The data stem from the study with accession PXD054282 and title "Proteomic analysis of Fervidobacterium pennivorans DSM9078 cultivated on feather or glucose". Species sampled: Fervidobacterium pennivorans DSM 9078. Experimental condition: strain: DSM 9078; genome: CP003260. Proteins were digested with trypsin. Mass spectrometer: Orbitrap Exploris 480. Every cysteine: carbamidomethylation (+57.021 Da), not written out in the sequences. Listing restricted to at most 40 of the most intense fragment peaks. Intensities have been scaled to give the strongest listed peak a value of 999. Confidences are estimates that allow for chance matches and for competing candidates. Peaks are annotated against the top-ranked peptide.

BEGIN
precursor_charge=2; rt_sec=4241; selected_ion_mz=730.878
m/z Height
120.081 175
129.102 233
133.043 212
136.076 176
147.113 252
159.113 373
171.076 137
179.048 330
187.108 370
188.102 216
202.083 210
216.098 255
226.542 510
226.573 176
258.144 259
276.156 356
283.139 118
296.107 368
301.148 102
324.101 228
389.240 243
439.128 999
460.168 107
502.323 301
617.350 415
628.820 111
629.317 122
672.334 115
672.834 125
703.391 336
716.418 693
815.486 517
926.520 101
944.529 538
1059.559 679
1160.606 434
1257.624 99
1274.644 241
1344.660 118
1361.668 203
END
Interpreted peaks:
129.102	y1-H2O
147.113	y1
159.113	a2
187.108	b2
188.102	int NT-CO
202.083	int SN
216.098	int NT
258.144	y2-H2O
276.156	y2
283.139	b3-H2O
301.148	b3
389.240	y3
460.168	int NTDE
502.323	y4
617.350	y5
628.820	y11-H2O(2+)
629.317	y11-NH3(2+)
672.334	y12-H2O(2+)
672.834	y12-NH3(2+)
716.418	y6
815.486	y7
926.520	y8-H2O
944.529	y8
1059.559	y9
1160.606	y10
1257.624	y11-NH3
1274.644	y11
1344.660	y12-NH3
1361.668	y12
Top candidate: VSNTDEVVDLIEK (99%)
Molecular formula: C62H105N15O25; Calculated monoisotopic mass: 1459.7406 Da; Explained intensity: 68%; Bonds covered: 12 of 12; Source protein: Diguanylate cyclase (GGDEF) domain-containing protein (Ferpe_0872, H9UBU3)